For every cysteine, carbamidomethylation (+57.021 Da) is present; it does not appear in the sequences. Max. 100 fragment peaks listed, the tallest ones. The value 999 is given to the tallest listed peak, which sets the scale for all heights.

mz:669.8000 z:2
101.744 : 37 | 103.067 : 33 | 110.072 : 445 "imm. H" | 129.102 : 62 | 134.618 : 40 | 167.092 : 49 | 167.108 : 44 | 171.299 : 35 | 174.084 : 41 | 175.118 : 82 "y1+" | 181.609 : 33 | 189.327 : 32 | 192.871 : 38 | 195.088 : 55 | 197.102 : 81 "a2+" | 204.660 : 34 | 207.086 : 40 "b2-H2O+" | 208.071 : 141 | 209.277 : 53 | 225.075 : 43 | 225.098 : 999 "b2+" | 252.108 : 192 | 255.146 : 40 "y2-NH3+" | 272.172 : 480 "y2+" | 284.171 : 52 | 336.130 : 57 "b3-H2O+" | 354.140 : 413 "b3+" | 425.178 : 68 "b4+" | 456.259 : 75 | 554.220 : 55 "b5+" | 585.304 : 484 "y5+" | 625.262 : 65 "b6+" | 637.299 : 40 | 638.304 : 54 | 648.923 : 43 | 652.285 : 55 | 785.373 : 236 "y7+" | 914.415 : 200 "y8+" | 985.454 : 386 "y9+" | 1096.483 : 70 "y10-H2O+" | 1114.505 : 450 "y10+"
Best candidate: SHEAEAEPSEPR [very high]
Elemental formula: C54H83N17O23 | Theoretical neutral mass: 1337.5848 Da | Mass error: +0.5 ppm | Cleavages seen: 8 of 11 | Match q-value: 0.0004 | Source protein: Protein MANBAL (MANBAL, Q9NQG1) | Residues: 47-58 | Protein's organism: Homo sapiens | Neutral mass: 1337.585 Da

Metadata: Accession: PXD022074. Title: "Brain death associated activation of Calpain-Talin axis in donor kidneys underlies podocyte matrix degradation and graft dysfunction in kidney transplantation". Sample organism: Homo sapiens. Sample conditions: run type: fraction series; material: kidney cortex biopsy, pooled; fraction: gel slice 23. The peptides result from digestion with trypsin. The mass spectrometer was Q Exactive HF.